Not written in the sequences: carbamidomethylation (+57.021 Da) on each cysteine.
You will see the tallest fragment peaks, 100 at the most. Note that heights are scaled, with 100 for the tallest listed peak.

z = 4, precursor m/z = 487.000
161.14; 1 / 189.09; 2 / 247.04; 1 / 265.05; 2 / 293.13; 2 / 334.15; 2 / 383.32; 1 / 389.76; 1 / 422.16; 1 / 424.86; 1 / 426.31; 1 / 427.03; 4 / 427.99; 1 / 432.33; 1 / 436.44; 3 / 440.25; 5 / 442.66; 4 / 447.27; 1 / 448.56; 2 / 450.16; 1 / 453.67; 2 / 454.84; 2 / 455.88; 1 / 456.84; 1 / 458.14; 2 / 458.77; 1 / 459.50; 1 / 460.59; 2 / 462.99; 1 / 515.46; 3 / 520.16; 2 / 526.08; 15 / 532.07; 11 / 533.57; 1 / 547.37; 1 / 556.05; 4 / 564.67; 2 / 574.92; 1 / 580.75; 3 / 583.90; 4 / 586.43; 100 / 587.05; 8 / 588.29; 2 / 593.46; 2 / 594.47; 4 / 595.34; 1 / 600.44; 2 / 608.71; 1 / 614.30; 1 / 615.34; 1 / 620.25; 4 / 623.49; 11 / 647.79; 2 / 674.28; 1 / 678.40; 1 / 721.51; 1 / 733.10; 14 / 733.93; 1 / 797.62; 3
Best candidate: STYEGLQHLNKEQQAAK 99%
Formula: C83H133N25O29 | Monoisotopic mass: 1943.9701 Da | Bond coverage: 4 of 16 | Source protein: Protein FAM81A (Fam81a, Q3UXZ6) | Position in protein: 149-165
Assignments: [(189.09, "b2"), (526.08, "y14-H2O^3+"), (532.07, "y14^3+"), (583.90, "y10^2+"), (586.43, "y15^3+"), (623.49, "a6"), (733.10, "y13^2+"), (797.62, "y14^2+")]

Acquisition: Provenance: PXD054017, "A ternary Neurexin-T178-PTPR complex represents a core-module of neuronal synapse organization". Species listed for the study: Mus musculus and Rattus norvegicus. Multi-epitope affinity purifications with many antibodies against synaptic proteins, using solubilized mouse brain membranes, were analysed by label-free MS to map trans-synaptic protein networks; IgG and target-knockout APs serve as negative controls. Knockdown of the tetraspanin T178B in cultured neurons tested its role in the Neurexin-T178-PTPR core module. Conditions of this sample: material: brain membrane fraction; treatment: affinity purification with anti-TAFA1; method: Orbitrap Elite, CID top10. Digestion of the proteins employed trypsin. Fragmentation technique: CID. Fragment tolerance: 0.5 m/z.